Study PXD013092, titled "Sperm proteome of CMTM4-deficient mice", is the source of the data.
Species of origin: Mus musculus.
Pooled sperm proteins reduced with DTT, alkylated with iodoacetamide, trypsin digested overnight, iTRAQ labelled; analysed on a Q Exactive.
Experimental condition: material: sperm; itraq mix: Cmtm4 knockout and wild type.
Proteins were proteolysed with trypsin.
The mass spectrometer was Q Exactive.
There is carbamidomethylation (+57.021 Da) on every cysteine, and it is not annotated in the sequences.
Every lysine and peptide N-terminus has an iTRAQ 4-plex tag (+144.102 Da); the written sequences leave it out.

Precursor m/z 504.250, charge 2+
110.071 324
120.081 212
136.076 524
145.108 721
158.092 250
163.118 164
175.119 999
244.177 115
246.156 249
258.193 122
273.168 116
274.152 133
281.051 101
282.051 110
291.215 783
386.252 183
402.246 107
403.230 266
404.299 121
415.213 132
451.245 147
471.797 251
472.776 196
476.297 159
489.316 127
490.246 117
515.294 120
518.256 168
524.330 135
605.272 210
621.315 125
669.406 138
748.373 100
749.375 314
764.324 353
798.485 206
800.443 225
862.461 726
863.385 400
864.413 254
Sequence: VMDDLDR
Probability: 90%
Modified residues: only the fixed ones | Elemental formula: C38[13C]3H70N11[15N]O15S | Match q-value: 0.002 | Protein: Alanine--tRNA ligase, cytoplasmic (Aars1, Q8BGQ7) | Position in protein: 825-831 | Order not shown by the fragments: M2-D3, L5-D6
Marked peaks:
* 145.108 = cleaved tag
* 158.092 = y1-NH3
* 175.119 = y1
* 244.177 = b1
* 403.230 = y3
* 490.246 = b3
* 518.256 = y4
* 605.272 = b4
* 764.324 = y6